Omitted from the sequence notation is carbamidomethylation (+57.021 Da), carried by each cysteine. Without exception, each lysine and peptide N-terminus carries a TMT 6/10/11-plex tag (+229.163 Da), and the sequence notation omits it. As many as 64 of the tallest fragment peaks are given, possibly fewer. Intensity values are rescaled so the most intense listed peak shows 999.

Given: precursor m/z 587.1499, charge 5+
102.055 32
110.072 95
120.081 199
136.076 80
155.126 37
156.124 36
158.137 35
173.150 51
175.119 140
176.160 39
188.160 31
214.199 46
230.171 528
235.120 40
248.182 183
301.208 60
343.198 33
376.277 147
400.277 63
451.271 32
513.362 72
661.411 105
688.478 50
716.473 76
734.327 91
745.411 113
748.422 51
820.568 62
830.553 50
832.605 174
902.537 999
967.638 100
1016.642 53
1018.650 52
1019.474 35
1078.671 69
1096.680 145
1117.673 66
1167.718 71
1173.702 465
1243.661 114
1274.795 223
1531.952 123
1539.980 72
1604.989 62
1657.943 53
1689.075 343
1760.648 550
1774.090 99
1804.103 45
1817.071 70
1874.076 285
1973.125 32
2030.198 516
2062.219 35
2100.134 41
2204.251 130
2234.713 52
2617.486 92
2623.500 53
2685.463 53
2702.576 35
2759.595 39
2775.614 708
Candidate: KEADPEDGKPVMDKVK
Certainty: 0.99
Lower-ranked matches: none
Calculated monoisotopic mass: 2930.7125 Da
Precursor error: +0.2 ppm
Intensity explained: 40%
Backbone bonds with an ion: 8 of 15
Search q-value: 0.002
Source protein: Calpastatin (CAST, P20810)
Species: Homo sapiens
Residues whose order the peaks leave open: K1-E2, A3-D4, P5-E6, G8-K9, P10-V11, M12-D13, K14-V15
Peak assignments:
102.055 32 imm. E
110.072 95 unassigned
120.081 199 unassigned
136.076 80 unassigned
155.126 37 unassigned
156.124 36 unassigned
158.137 35 unassigned
173.150 51 unassigned
175.119 140 unassigned
176.160 39 unassigned
188.160 31 unassigned
214.199 46 unassigned
230.171 528 whole tag
235.120 40 unassigned
248.182 183 unassigned
301.208 60 unassigned
343.198 33 unassigned
376.277 147 y1+
400.277 63 unassigned
451.271 32 unassigned
513.362 72 unassigned
661.411 105 unassigned
688.478 50 a2+
716.473 76 b2+
734.327 91 unassigned
745.411 113 unassigned
748.422 51 unassigned
820.568 62 unassigned
830.553 50 unassigned
832.605 174 y3+
902.537 999 b4+
967.638 100 unassigned
1016.642 53 unassigned
1018.650 52 unassigned
1019.474 35 unassigned
1078.671 69 y5+
1096.680 145 unassigned
1117.673 66 unassigned
1167.718 71 unassigned
1173.702 465 unassigned
1243.661 114 b7+
1274.795 223 y7+
1531.952 123 unassigned
1539.980 72 unassigned
1604.989 62 unassigned
1657.943 53 b9+
1689.075 343 y9+
1760.648 550 unassigned
1774.090 99 unassigned
1804.103 45 y10+
1817.071 70 unassigned
1874.076 285 unassigned
1973.125 32 unassigned
2030.198 516 y12+
2062.219 35 unassigned
2100.134 41 b13+
2204.251 130 unassigned
2234.713 52 unassigned
2617.486 92 unassigned
2623.500 53 unassigned
2685.463 53 unassigned
2702.576 35 unassigned
2759.595 39 unassigned
2775.614 708 unassigned

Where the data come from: The sample under study is from Homo sapiens. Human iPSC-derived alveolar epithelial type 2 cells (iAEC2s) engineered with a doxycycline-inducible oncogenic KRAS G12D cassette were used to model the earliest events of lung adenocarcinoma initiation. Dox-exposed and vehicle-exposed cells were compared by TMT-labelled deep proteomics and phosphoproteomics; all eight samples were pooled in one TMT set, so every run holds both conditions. Experimental condition: strain: iPSC line with NKX2-1 GFP and SFTPC tdTomato reporters; material: iPSC-derived alveolar epithelial type 2 cells; genotype: doxycycline-inducible KRAS G12D in AAVS1; extract: whole proteome; tmt mix: doxycycline vs vehicle. The peptides result from digestion with trypsin. Source instrument: Q Exactive HF-X. Where isotope peaks gave a fragment's charge, it was converted to its singly charged m/z.